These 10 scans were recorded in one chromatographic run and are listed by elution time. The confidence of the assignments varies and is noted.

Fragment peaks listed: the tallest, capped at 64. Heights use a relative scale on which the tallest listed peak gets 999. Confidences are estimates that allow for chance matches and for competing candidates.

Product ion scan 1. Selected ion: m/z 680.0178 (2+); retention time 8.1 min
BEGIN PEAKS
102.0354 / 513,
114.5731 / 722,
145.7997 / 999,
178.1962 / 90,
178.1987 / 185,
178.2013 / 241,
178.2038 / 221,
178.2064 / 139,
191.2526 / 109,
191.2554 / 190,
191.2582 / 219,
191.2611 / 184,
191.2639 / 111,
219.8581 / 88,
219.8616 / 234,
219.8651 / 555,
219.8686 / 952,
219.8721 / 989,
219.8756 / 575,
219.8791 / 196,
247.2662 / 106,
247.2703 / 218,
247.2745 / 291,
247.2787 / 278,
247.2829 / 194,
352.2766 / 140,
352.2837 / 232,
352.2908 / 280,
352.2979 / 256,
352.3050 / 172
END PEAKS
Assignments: no ion series assigned
Hits: unassigned

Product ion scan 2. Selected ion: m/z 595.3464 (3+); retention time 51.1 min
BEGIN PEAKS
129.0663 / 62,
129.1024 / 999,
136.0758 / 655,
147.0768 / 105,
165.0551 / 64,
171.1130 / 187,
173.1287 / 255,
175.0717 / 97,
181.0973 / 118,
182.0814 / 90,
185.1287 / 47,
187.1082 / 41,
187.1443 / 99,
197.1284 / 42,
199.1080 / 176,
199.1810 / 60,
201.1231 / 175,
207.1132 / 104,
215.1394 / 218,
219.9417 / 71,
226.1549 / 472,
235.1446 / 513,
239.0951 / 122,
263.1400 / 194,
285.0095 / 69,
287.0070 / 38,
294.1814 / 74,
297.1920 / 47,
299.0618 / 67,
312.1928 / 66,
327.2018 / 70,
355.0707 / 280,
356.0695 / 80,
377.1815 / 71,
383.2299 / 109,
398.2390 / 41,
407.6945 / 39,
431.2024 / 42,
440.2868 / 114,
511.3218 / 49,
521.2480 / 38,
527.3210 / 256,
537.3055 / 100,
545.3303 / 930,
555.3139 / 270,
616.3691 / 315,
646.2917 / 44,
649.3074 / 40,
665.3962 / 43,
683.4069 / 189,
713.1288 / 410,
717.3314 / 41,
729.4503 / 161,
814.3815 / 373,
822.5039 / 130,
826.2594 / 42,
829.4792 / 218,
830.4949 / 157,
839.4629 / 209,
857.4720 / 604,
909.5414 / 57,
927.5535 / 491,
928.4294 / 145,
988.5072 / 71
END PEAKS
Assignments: 545.3303 y5; 616.3691 y6; 729.4503 y7; 830.4949 y8; 927.5535 y9; 175.0717 b2; 857.4720 b8; 201.1231 y2-H2O; 527.3210 y5-H2O; 909.5414 y9-H2O; 839.4629 b8-H2O; 147.0768 a2; 829.4792 a8; 294.1814 internal PTL-H2O; 297.1920 internal APK; 312.1928 internal PTL; 327.2018 internal PKT; 383.2299 internal PTLA; 398.2390 internal APKT; 440.2868 internal PKTL; 555.3139 internal PKETV
Hits:
1) SSKPKETVPTLAPKTLS, 90%
Looks chimeric with: YVNPANTHQF, 2+, precursor 595.78. Ions: 263.1400 b2; 377.1815 b3; 431.2024 y3; 646.2917 y5; 717.3314 y6; 814.3815 y7; 928.4294 y8

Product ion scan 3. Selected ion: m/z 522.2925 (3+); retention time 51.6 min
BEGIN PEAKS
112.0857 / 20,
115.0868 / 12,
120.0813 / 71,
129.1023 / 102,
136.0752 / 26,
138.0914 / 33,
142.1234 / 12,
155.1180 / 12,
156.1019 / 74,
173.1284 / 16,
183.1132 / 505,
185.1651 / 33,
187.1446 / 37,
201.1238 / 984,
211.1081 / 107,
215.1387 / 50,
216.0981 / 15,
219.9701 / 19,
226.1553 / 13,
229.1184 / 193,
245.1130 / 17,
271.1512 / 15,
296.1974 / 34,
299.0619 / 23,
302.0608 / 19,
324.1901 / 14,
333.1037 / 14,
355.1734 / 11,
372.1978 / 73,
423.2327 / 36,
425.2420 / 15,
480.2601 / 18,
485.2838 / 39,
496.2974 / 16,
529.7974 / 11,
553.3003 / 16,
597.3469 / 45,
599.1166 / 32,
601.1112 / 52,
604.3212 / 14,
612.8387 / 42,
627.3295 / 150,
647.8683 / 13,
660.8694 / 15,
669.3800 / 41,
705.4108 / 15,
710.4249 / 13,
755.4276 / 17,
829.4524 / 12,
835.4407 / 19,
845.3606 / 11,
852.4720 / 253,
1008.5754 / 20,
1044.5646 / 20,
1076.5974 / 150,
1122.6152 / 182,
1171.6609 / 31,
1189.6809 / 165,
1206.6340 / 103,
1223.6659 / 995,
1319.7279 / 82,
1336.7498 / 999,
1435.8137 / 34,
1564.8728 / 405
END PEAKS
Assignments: 423.2327 y3; 627.3295 y5; 755.4276 y6; 852.4720 y7; 1008.5754 y8; 1122.6152 y9; 1223.6659 y10; 1336.7498 y11; 1435.8137 y12; 229.1184 b2; 835.4407 y7-NH3; 553.3003 y9-NH3 2+; 1206.6340 y10-NH3; 1319.7279 y11-NH3; 211.1081 b2-H2O; 324.1901 b3-H2O; 425.2420 b4-H2O; 201.1238 a2; 187.1446 internal IT-CO; 215.1387 internal IT; 216.0981 internal TN; 226.1553 internal PK; 271.1512 internal NR; 372.1978 internal TNR; 485.2838 internal ITNR; 496.2974 internal NRPK; 112.0857 immonium R-NH3; 120.0813 immonium F
Hits:
1) EVITNRPKGFTRF, 99%

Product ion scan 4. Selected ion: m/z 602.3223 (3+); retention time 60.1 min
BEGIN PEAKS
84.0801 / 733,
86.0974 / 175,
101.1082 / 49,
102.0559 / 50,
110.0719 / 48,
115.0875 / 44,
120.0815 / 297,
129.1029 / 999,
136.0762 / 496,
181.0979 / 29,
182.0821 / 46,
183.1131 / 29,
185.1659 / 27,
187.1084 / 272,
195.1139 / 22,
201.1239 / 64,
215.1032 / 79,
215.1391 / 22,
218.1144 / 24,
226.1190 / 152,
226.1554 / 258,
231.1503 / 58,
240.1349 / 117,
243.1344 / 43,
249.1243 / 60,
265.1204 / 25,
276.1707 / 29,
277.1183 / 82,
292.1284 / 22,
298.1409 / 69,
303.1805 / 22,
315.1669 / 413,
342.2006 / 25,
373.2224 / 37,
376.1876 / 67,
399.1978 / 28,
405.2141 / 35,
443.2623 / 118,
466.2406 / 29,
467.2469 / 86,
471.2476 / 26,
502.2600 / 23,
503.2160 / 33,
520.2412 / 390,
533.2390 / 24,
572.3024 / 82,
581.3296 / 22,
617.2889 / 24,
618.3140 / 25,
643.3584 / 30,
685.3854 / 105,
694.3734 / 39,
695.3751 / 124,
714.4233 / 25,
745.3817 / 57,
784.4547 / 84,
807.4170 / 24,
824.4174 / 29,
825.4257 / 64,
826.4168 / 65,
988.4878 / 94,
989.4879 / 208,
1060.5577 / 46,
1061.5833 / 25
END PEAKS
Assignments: 218.1144 y2; 315.1669 y3; 443.2623 y4; 572.3024 y5; 685.3854 y6; 784.4547 y7; 1060.5577 y9; 643.3584 y11 2+; 276.1707 b2; 405.2141 b3; 520.2412 b4; 617.2889 b5; 745.3817 b6; 298.1409 y3-NH3; 503.2160 b4-NH3; 101.1082 a1; 342.2006 internal EVI; 373.2224 internal PKF; 376.1876 internal FEV; 471.2476 internal EVIE; 84.0801 immonium K-NH3; 86.0974 immonium L/I; 102.0559 immonium E; 120.0815 immonium F
Hits:
1) KFEDPKFEVIEKPQA, 99%

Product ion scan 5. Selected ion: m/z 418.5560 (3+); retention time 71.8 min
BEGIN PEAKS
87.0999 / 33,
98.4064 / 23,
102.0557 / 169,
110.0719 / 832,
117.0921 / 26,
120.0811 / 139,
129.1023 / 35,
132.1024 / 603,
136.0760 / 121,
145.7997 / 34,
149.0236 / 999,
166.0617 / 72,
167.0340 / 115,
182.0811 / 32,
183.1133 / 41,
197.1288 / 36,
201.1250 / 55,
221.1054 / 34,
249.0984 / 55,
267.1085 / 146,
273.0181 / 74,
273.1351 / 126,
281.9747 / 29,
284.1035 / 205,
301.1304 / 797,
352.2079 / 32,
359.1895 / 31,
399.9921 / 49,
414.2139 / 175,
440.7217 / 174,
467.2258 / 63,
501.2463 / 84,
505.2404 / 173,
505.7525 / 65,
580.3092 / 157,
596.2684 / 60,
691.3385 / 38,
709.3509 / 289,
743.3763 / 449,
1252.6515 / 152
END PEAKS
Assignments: 132.1024 y1; 301.1304 b2; 414.2139 b3; 501.2463 b4; 743.3763 b6; 440.7217 b7 2+; 505.2404 b8 2+; 273.1351 a2; 183.1133 internal IS-H2O; 201.1250 internal IS; 249.0984 internal EH-H2O; 267.1085 internal EH; 467.2258 internal SLEH; 102.0557 immonium E; 110.0719 immonium H; 136.0760 immonium Y
Hits:
1) YHISLEHEIL, 98%

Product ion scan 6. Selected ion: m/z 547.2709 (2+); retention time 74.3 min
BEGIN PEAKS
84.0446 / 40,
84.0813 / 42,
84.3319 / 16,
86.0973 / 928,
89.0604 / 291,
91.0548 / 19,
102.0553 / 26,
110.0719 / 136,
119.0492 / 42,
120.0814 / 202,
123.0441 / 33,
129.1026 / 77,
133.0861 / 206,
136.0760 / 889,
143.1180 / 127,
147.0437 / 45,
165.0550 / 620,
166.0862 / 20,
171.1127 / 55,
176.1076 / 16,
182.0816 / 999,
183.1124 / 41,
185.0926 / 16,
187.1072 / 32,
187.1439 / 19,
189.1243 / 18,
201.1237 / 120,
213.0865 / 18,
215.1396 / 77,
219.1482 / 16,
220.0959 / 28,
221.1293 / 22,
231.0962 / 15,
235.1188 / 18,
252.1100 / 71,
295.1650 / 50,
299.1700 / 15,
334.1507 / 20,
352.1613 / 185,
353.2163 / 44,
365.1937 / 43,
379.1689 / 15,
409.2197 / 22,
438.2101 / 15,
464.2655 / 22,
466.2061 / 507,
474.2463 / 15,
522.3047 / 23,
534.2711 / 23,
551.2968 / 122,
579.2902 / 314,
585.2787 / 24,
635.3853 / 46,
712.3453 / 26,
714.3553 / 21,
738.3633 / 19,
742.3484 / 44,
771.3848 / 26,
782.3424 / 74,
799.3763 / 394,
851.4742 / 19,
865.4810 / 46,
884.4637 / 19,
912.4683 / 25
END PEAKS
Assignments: 182.0816 y1; 295.1650 y2; 352.1613 b3; 466.2061 b4; 579.2902 b5; 742.3484 b6; 799.3763 b7; 912.4683 b8; 334.1507 b3-H2O; 782.3424 b7-NH3; 187.1072 a2; 438.2101 a4; 551.2968 a5; 714.3553 a6; 771.3848 a7; 884.4637 a8; 143.1180 internal GL-CO; 171.1127 internal GL; 252.1100 internal HN; 365.1937 internal HNI; 464.2655 internal VHNI; 86.0973 immonium L/I; 110.0719 immonium H; 136.0760 immonium Y
Hits:
1) DVHNIYGLY, 95%

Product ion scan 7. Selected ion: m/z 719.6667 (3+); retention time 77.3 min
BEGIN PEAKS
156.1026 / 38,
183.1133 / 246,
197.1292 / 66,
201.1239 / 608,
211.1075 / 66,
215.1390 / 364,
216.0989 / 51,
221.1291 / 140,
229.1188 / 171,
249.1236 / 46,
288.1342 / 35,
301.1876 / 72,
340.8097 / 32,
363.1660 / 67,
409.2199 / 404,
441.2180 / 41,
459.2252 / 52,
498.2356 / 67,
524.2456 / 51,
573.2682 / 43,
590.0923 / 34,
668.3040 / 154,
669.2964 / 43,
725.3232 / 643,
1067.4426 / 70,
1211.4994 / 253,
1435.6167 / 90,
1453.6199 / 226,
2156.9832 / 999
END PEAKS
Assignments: no ion series assigned
Hits: no peptide assigned

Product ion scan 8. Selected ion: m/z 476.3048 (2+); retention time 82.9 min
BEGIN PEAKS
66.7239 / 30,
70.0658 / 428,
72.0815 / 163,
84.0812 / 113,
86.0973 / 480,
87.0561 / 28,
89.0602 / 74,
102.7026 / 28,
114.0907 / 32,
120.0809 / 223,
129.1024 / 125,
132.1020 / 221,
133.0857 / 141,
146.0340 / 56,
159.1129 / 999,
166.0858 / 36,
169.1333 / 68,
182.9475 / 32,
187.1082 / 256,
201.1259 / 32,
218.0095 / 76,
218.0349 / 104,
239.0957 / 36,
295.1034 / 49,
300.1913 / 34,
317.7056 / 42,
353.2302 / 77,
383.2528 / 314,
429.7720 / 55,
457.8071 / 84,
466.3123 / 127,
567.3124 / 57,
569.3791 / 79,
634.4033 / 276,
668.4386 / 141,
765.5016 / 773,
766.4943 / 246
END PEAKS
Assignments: 132.1020 y1; 300.1913 y3; 569.3791 y5; 668.4386 y6; 765.5016 y7; 383.2528 y7 2+; 187.1082 b2; 114.0907 y1-H2O; 634.4033 b6-H2O; 317.7056 b6-H2O 2+; 159.1129 a2; 353.2302 internal PVR; 466.3123 internal PVRL; 70.0658 immonium P; 72.0815 immonium V; 86.0973 immonium L/I
Hits:
1) SVPVRLPAL, 85%

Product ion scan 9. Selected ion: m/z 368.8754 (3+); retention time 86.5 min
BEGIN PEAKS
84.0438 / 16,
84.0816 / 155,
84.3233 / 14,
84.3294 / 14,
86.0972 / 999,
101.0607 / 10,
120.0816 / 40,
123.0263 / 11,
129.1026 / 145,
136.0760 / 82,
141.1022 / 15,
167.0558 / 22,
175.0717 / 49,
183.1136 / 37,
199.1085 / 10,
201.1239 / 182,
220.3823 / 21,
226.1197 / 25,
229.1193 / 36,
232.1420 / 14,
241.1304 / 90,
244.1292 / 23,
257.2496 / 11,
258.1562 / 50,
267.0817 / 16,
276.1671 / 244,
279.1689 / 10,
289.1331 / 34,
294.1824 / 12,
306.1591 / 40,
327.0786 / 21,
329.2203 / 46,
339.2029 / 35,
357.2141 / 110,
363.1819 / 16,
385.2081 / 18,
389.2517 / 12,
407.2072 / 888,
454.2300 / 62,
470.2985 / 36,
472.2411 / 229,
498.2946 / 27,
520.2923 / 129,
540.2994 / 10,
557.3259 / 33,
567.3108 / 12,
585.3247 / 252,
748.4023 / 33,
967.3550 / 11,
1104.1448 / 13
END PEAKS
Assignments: 306.1591 y2; 407.2072 y3; 520.2923 y4; 748.4023 y6; 229.1193 b2; 357.2141 b3; 472.2411 b4; 585.3247 b5; 289.1331 y2-NH3; 339.2029 b3-H2O; 454.2300 b4-H2O; 567.3108 b5-H2O; 201.1239 a2; 329.2203 a3; 557.3259 a5; 244.1292 internal KD; 258.1562 internal TR; 470.2985 internal LKDL; 84.0816 immonium K-NH3; 86.0972 immonium L/I
Hits:
1) DLKDLITRM, 99%

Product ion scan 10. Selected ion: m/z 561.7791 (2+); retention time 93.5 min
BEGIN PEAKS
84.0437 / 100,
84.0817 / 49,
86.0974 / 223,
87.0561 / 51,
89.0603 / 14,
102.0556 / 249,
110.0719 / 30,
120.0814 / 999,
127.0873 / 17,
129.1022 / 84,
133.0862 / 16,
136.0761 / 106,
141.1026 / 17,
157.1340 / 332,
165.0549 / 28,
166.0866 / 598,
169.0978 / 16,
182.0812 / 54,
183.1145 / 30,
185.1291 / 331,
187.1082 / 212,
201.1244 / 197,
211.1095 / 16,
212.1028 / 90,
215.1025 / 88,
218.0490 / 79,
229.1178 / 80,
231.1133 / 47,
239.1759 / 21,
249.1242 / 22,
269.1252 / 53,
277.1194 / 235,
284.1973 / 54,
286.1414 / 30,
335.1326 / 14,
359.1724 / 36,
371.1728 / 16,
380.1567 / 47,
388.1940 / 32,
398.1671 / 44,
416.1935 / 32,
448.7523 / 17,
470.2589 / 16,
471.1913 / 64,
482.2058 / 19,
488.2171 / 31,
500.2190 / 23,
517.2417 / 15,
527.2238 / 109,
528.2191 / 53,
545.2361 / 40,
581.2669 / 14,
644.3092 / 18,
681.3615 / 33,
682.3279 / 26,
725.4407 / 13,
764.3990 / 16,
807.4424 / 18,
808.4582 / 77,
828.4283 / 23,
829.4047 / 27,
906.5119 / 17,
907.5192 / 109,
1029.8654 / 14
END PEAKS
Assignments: 166.0866 y1; 185.1291 b2; 284.1973 b3; 470.2589 b5; 681.3615 b7; 828.4283 b8; 277.1194 y2-H2O; 157.1340 a2; 201.1244 internal VE-CO; 211.1095 internal VE-H2O; 212.1028 internal PN; 229.1178 internal VE; 269.1252 internal GPN; 286.1414 internal VEG; 359.1724 internal PNF; 398.1671 internal EGPN; 416.1935 internal GPNF; 488.2171 internal PNFE; 84.0437 immonium E-H2O; 86.0974 immonium L/I; 87.0561 immonium N; 102.0556 immonium E; 120.0814 immonium F
Hits:
1) AIVEGPNFEF, 90%

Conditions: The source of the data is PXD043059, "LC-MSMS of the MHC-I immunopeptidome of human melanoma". This sample is of Homo sapiens origin. Experimental condition: extract: MHC class I immunoprecipitated peptides. Proteolytic digestion was not part of the sample preparation. Instrument for these spectra: orbitrap.